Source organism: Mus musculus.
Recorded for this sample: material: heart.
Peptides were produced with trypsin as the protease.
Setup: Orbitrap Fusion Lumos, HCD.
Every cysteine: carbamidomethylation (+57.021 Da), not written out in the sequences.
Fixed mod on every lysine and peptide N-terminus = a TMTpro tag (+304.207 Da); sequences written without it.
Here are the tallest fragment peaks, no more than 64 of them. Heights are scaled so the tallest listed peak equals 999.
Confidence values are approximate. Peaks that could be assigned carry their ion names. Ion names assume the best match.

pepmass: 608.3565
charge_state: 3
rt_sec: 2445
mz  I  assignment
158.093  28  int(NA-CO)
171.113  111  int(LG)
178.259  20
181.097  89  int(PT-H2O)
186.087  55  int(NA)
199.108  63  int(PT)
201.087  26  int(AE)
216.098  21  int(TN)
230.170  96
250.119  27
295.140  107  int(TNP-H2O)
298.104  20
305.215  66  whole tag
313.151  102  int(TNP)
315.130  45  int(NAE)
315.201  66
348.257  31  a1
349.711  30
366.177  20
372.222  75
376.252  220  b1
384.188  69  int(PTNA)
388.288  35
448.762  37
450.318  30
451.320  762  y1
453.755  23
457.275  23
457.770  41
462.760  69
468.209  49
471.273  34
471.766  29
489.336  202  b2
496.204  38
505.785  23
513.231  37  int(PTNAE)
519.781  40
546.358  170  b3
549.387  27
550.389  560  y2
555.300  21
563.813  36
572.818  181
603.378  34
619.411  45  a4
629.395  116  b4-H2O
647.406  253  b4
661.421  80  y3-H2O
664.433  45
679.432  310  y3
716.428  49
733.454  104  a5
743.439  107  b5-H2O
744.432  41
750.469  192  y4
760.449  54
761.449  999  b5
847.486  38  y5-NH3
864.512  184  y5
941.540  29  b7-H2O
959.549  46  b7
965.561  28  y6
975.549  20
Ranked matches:
  ALGTNPTNAEVK, 99%
Mods: only the fixed ones
Formula: C67[13C]14H137N17[15N]4O25
Mass error: +1.7 ppm
Intensity explained: 80%
Bond coverage: 11 of 11
From protein: Myosin light chain 1/3, skeletal muscle isoform (Myl1, P05977)
Location: 75-86
Organism: Mus musculus
Observed mass: 1822.048 Da